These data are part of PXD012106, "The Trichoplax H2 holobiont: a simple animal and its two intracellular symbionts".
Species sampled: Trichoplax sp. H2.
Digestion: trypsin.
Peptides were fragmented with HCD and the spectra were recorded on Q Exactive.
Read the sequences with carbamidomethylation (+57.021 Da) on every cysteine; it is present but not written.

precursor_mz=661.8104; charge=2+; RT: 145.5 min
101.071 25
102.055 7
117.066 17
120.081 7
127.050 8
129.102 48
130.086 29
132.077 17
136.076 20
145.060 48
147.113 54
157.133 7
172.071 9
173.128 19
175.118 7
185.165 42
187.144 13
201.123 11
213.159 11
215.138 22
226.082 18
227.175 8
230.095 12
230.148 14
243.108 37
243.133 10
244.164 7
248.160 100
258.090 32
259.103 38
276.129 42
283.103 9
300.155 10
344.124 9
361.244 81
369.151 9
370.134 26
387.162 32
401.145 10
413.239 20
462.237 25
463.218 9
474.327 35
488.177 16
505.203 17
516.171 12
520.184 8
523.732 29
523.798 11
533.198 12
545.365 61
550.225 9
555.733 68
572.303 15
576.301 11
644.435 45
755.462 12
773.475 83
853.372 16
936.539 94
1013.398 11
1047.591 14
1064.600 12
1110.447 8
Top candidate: VLPCFDEPAM[Oxidation]K
ID confidence: 99%
Modifications: oxidation on M10; Formula: C58H91N13O18S2; Calculated monoisotopic mass: 1321.6046 Da; Backbone bonds with an ion: 5 of 10; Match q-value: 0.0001; Source protein: Aminopeptidase (TRIADDRAFT_63982, B3S0G5); Order taken from the database: V1-L2, F5-E7, P8-M10
Peak annotations:
| m/z | ion |
|---|---|
| 555.733 | y9++ |
| 147.113 | y1 |
| 129.102 | y1-H2O |
| 185.165 | a2 |
| 523.732 | y9-CH4SO++ |
| 130.086 | y1-NH3 |
| 462.237 | y4 |
| 853.372 | y7 |
| 230.148 | y2-CH4SO |
| 213.159 | b2 |
| 1013.398 | y8 |
| 1110.447 | y9 |
| 120.081 | immonium F |
| 102.055 | immonium E |
Looks chimeric with: SGNQYEVAIITK (2+), giving b2 145.060, y2 248.160, b3 259.103, y3 361.244, b4 387.162, y4 474.327, y5 545.365, b5 550.225, y6 644.435, y7 773.475, y8 936.539, y9 1064.600